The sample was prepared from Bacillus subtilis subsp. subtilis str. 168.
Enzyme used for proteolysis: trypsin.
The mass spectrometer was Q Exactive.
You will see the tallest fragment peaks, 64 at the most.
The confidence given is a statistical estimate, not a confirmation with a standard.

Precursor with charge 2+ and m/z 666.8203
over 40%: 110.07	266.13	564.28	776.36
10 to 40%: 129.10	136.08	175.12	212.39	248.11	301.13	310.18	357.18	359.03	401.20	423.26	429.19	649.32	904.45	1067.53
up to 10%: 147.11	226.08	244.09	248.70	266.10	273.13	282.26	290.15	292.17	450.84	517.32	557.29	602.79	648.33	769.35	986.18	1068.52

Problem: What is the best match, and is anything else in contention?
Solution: {"GAHYKPDYPER": 0.99}

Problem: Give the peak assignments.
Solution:
- Imm-H, 110.07
- Imm-Y, 136.08
- y1, 175.12
- b3-H2O, 248.11
- b3, 266.13
- HY-CO internal, 273.13
- YK internal, 292.17
- HY internal, 301.13
- b4, 429.19
- b5, 557.29
- y4, 564.28
- y9(2+), 602.79
- y6, 776.36
- y7, 904.45